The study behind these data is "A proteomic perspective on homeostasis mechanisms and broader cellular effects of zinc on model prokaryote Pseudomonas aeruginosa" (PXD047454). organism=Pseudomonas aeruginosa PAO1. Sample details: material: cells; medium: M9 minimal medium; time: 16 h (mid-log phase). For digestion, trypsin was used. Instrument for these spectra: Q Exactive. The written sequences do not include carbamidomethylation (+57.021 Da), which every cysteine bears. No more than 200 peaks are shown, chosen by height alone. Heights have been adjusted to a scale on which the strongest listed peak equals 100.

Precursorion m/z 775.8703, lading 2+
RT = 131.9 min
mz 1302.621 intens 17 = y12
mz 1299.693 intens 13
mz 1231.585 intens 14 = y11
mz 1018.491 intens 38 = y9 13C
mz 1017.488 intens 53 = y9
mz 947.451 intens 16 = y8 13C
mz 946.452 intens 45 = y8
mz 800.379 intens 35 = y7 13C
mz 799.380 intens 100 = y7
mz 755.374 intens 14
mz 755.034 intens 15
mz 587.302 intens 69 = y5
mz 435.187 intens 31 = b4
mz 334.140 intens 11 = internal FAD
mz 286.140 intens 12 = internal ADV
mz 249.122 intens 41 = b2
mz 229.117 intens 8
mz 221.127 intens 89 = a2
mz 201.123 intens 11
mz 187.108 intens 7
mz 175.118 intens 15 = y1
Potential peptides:
* TFADVAFPDGHAFR [almost certain]
Elemental formula: C72H99N19O20; Calculated monoisotopic mass: 1549.7314 Da; Share of listed intensity explained: 90%; Cleavages seen: 8 of 13; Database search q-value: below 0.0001; Stretches of unproven order: T1-F2, P8-D9, G10-F13